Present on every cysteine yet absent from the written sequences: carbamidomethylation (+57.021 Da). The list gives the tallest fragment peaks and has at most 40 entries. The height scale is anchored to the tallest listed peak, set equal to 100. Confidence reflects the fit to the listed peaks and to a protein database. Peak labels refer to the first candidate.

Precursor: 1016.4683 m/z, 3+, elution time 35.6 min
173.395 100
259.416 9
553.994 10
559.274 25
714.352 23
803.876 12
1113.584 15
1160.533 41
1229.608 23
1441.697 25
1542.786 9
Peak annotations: 714.352 -> y6, 1160.533 -> y10, 803.876 -> y14^2+, 1229.608 -> b11, 1441.697 -> b13 +PD
Possible identities: {"DETIRLDIASDPDPADYPYGEPGQEQR": 0.60}

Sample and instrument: Biological source: Ferrimicrobium acidiphilum DSM 19497. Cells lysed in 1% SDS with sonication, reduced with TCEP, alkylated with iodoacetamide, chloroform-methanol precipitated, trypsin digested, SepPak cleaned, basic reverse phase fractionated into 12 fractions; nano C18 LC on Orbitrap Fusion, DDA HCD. Proteolysis was carried out with trypsin. Instrument: Orbitrap Fusion, HCD.